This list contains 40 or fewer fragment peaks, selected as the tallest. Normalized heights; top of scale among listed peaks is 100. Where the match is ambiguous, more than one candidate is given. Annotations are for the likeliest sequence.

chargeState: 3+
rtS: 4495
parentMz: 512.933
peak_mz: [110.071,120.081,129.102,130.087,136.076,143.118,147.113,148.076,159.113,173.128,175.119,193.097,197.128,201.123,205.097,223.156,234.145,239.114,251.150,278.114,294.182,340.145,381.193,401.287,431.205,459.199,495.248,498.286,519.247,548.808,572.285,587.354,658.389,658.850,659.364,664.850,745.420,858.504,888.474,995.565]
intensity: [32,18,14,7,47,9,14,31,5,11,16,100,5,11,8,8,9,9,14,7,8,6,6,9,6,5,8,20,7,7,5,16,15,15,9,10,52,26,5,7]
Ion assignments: 110.071 imm H | 136.076 imm Y | 173.128 int(LS-28) | 175.119 y1 | 193.097 a1 | 201.123 int(LS) | 223.156 int(HL-28) | 239.114 int(TH) | 251.150 int(HL) | 278.114 b2 | 294.182 y5^2 | 340.145 b5^2 | 401.287 y3 | 459.199 int(GYTH) | 498.286 y9^2 | 548.808 y10^2 | 587.354 y5 | 658.389 y6 | 658.850 y12^2 | 745.420 y7 | 858.504 y8 | 995.565 y9
Best candidate: (cam)-YGYTHLSAGELLR
Posterior probability: 0.80

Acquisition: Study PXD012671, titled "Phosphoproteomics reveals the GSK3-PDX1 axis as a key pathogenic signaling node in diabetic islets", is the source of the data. The study covers Homo sapiens and Mus musculus. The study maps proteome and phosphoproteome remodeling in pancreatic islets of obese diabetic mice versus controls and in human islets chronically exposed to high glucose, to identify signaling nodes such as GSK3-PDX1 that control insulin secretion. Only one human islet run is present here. Recorded for this sample: material: pancreatic islets. Enzyme: trypsin. Fragment spectra were generated by HCD and measured on Q Exactive.